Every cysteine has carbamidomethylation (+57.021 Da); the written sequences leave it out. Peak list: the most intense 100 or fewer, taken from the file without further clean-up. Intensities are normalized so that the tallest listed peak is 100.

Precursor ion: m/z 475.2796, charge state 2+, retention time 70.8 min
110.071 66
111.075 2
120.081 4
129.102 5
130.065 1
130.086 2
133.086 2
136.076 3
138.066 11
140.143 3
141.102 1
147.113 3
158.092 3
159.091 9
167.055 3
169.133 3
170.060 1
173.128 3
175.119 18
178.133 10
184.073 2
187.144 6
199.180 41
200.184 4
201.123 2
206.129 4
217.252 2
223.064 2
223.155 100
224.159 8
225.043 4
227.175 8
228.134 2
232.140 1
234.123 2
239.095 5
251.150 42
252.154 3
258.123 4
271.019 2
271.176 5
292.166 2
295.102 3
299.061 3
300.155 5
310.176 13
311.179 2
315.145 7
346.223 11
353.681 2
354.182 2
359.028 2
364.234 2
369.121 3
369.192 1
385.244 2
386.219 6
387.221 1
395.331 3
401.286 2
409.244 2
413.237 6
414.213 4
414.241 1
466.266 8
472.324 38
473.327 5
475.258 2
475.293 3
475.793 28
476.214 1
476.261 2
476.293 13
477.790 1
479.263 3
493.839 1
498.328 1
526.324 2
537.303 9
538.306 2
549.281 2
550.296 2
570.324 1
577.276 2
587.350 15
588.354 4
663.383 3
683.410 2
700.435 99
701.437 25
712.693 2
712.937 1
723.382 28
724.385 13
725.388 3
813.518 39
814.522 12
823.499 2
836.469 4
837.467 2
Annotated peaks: y1-H2O 129.102; y1-NH3 130.086; imm(Y) 136.076; y1 147.113; imm(W) 159.091; a2 199.180; a2 iso1 200.184; b2 227.175; y2-H2O 292.166; y2 310.176; y2 iso1 311.179; y6-NH3 2+ 353.681; y6-NH3 2+ iso1 354.182; y3 409.244; y4 466.266; y5 537.303; y5 iso1 538.306; y6 723.382; y6 iso1 724.385; y6 iso2 725.388; y7 836.469; y7 iso1 837.467
Best match: IIWAGVYK 99%
Modifications: none; Molecular formula: C48H72N10O10; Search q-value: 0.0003; From protein: Large ribosomal subunit protein mL59 domain-containing protein (A0A0F7SRH9); Position in protein: 182-189; Precursor neutral mass: 948.545 Da; Order taken from the database: none
Another precursor seems to contribute: HILDALLR [z=2] - y1 175.119; b2 251.150; b3 364.234; y3 401.286; y4 472.324; b4 479.263; b5 550.296; y5 587.350; b6 663.383; y6 700.435; y7 813.518

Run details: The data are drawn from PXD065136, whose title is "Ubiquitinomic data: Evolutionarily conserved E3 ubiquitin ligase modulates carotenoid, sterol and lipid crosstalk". The specimen is from Phaffia rhodozyma. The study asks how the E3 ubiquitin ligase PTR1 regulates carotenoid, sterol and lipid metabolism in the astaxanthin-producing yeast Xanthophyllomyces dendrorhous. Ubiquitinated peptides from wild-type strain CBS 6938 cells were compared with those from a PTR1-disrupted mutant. The protease used was trypsin. Note that the data were acquired on Q Exactive HF-X with HCD fragmentation.